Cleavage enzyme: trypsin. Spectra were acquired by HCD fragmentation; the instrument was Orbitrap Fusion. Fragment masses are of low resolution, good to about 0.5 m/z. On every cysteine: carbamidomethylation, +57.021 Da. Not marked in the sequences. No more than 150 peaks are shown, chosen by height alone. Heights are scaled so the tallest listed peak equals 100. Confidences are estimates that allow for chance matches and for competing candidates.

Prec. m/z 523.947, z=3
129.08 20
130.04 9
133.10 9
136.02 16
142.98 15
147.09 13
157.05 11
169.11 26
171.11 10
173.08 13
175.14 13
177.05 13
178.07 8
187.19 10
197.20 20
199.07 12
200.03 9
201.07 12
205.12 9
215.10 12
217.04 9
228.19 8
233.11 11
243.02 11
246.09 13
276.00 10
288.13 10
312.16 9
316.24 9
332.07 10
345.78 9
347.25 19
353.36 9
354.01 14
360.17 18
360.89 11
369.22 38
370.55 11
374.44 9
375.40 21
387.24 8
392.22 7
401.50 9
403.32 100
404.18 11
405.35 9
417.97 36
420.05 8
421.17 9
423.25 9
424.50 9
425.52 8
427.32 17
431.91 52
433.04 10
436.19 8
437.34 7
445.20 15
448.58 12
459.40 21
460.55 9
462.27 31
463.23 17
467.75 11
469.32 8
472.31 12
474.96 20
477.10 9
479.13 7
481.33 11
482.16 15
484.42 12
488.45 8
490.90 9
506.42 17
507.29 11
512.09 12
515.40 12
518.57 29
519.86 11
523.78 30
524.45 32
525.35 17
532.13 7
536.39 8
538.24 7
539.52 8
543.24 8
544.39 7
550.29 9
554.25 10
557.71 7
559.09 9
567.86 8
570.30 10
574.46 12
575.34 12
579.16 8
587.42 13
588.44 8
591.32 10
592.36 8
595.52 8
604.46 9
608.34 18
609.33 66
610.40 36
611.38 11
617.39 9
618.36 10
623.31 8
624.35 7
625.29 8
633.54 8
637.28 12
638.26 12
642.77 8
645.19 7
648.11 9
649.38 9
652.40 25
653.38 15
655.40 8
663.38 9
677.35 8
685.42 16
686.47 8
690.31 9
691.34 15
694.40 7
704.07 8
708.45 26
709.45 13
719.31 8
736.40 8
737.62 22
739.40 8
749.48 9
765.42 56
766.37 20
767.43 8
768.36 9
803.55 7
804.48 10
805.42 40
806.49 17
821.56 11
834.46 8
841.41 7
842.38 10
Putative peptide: GGTEHLGLPVFN[Deamidated]TVK
Reliability: secure
Modifications: deamidation on N12 | Formula: C71H112N18O22 | Cleavages seen: 9 of 14 | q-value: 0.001 | Precursor neutral mass: 1568.819 Da
Peak identities: 147.09: y1 +K, 347.25: y3 +TV, 462.27: y4 +N[Deamidated], 609.33: y5 +F, 708.45: y6 +V, 805.42: y7 +P, 403.32: y7 2+, 488.45: y9 2+ +GL, 482.16: b5, 652.40: b7 +LG, 765.42: b8 +L, 431.91: b9 2+ +P, 481.33: b10 2+ +V, 228.19: y2-H2O, 709.45: y6 iso1, 766.37: b8 iso1, 806.49: y7 iso1